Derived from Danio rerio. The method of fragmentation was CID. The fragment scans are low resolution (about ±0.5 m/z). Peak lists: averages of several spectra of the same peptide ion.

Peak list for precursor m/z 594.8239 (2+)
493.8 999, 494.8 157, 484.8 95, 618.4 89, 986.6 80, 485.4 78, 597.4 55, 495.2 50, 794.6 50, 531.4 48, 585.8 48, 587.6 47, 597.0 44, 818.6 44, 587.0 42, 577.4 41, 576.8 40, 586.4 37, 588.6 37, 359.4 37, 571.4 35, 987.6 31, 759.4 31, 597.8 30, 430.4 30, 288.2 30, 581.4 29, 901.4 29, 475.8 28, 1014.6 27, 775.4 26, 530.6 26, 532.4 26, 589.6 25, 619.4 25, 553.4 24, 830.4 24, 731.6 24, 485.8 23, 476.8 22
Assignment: AMPASLSTAALR
Probability: 99%
Modifications: none
Theoretical neutral mass: 1187.6332 Da
Matched intensity: 59%
Cleavages seen: 9 of 11
Fragment annotation:
  288.2 y2+
  359.4 y3+
  430.4 y4+
  531.4 y5+
  618.4 y6+
  731.6 y7+
  818.6 y8+
  493.8 y10++
  571.4 b6+
  759.4 b8+
  830.4 b9+
  1014.6 b11+
  484.8 y10-H2O++
  553.4 b6-H2O+
  619.4 y6+ iso1